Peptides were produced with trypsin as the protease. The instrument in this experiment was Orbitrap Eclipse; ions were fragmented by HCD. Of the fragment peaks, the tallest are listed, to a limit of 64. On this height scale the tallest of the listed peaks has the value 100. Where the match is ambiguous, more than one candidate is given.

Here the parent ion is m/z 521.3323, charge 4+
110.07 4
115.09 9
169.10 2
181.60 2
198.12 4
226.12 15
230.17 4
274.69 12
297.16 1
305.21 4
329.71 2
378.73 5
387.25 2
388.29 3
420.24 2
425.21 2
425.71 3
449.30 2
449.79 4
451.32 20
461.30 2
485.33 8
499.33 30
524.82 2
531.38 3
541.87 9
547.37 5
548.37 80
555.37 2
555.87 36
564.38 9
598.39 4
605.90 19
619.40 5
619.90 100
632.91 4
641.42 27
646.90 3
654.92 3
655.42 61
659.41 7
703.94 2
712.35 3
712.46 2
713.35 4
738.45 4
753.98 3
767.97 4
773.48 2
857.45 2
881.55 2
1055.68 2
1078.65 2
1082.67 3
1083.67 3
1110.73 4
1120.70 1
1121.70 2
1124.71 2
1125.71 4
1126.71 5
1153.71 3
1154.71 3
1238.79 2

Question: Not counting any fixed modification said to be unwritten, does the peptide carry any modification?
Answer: Affirmative: a TMTpro tag on the N-terminus and a TMTpro tag on K14.

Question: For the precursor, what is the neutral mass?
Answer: In daltons, 2081.300, from (m/z − 1.00728) × 4.

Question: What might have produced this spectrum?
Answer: [+304.2071]-GVLRPAVLQAPQPK[+304.2071] [99%]

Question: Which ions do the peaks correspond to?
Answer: 169.10 -> int PA | 198.12 -> int PQ-CO | 226.12 -> int PQ | 274.69 -> y2^2 | 297.16 -> int QAP | 305.21 -> tag ion | 378.73 -> y4-NH3^2 | 387.25 -> y4^2 | 449.79 -> b6^2 | 451.32 -> y1 | 461.30 -> b2 | 499.33 -> b7^2 | 548.37 -> y2 | 555.87 -> b8^2 | 619.90 -> b9^2 | 646.90 -> b10-NH3^2 | 655.42 -> b10^2 | 659.41 -> y3-NH3 | 703.94 -> b11^2 | 767.97 -> b12^2 | 773.48 -> y4 | 881.55 -> b6-NH3 | 1110.73 -> b8 | 1238.79 -> b9

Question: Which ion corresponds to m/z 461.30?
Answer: That's b2 at m/z 461.30, in other words the first 2 residues (GV), charge 1+.

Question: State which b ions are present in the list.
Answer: b2, b6, b7, b8, b9, b10, b11 and b12.

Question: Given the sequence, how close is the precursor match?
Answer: Error +1.5 ppm vs. calculated m/z 521.3315.